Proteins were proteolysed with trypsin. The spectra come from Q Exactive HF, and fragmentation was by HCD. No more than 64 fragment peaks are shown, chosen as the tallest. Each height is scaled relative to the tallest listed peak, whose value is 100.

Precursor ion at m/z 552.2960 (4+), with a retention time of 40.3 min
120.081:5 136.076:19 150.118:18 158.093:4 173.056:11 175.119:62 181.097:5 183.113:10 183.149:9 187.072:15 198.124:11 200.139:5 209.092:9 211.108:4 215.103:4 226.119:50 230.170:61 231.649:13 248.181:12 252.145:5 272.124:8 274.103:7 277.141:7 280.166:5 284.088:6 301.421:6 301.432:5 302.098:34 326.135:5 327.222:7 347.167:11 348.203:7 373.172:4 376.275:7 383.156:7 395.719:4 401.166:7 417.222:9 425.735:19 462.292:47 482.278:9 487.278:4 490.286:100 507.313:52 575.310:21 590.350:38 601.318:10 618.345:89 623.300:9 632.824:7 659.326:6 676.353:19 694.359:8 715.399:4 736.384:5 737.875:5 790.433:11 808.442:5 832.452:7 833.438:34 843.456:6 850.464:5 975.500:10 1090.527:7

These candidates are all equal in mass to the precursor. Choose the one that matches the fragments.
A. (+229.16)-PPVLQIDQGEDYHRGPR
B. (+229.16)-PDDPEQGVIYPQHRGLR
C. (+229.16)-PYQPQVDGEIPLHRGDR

Result: C, (+229.16)-PYQPQVDGEIPLHRGDR. Matched b and y ions per candidate: 2 for A, 2 for B and 12 for C.

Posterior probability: 0.99
Explained peaks:
136.076,Y immonium
158.093,y1-NH3
173.056,internal-DG
175.119,y1
187.072,internal-GE
198.124,internal-QP-CO
215.103,internal-VD
226.119,internal-QP
230.170,tag ion
272.124,internal-VDG
284.088,internal-DGE-H2O
302.098,internal-DGE
327.222,b1
347.167,y3
348.203,internal-PLH
401.166,internal-VDGE
417.222,y7-NH3^2+
425.735,y7^2+
462.292,a2
482.278,y8^2+
490.286,b2
575.310,y10^2+
590.350,a3
601.318,b3-NH3
618.345,b3
623.300,y5-NH3
632.824,y11^2+
676.353,internal-PLHRGD
715.399,b4
736.384,y6-NH3
737.875,y13-NH3^2+
832.452,y7-H2O
833.438,y7-NH3
843.456,b5
850.464,y7